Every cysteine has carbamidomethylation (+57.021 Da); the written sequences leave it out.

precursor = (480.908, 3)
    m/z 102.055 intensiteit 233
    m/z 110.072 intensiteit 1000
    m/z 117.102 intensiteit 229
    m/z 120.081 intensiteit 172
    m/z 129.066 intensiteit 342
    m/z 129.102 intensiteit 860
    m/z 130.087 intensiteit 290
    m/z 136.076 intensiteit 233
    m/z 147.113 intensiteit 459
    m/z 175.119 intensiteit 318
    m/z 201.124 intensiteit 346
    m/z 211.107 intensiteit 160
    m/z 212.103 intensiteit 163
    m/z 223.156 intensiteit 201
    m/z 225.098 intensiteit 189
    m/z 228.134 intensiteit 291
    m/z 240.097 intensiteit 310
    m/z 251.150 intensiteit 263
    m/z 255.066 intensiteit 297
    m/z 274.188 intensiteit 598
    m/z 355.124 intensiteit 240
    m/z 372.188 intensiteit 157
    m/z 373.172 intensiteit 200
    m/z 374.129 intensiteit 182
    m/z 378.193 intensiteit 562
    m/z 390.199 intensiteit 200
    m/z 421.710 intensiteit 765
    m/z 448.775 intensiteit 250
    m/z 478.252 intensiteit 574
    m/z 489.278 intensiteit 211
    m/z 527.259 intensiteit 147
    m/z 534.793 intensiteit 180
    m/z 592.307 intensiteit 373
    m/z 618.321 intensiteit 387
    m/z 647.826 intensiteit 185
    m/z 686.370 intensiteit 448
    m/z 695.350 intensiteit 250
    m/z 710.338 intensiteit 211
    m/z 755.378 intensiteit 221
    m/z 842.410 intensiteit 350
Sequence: EQDLLSHEQ(+0.98)KGR (0.95)
PTMs: deamidation on Q9
Calculated mass: 1439.7005 Da
Intensity explained: 49%
Cleavages seen: 8 of 11
From protein: Semenogelin-1 (SEMG1, P04279)
Location: 414-425
Organism: Homo sapiens
Precursor neutral mass: 1439.702 Da
Identified fragments:
- a1, 102.055
- Imm-H, 110.072
- y1, 175.119
- internal LS, 201.124
- internal SH, 225.098
- b2-H2O, 240.097
- b3-H2O, 355.124
- y6 2+, 378.193
- y7 2+, 421.710
- y8 2+, 478.252
- y4, 489.278
- y9 2+, 534.793
- y10 2+, 592.307
- y5, 618.321
- y11-NH3 2+, 647.826
- y6, 755.378
- y7, 842.410

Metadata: The sample material stems from Homo sapiens. Experimental condition: material: sperm; extract: acid-extracted protamines, gel bands of protamine 1 and 2. enzyme=trypsin. The instrument used was Orbitrap Fusion Lumos.